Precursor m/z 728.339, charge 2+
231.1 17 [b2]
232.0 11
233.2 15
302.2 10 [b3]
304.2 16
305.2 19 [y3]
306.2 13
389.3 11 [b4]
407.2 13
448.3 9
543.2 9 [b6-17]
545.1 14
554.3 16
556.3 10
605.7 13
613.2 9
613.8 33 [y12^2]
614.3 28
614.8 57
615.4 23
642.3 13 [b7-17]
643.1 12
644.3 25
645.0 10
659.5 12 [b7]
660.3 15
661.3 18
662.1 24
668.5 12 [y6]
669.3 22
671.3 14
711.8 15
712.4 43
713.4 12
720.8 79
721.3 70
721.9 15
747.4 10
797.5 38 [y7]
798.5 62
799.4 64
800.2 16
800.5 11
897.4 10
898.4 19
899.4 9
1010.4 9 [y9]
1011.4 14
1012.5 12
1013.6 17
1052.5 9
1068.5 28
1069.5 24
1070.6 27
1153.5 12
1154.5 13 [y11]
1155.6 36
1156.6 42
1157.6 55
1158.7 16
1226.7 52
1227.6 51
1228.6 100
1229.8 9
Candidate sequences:
1. MVASGNVEDFTSAK | 0.90
Modifications: none
Chemical formula: C61H98N16O23S
Stretches of unproven order: M1-V2, N6-V7, D9-T11, S12-K14

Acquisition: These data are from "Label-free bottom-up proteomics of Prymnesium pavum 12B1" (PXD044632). Sample species: Prymnesium parvum. The sample: strain: 12B1; material: lyophilized cell pellet; extract: tryptic peptides (urea/SDS lysate). Enzyme: trypsin. Precursors were fragmented using CID; instrument: Orbitrap Fusion. Fragments were measured at unit resolution, so match them within 0.5 m/z.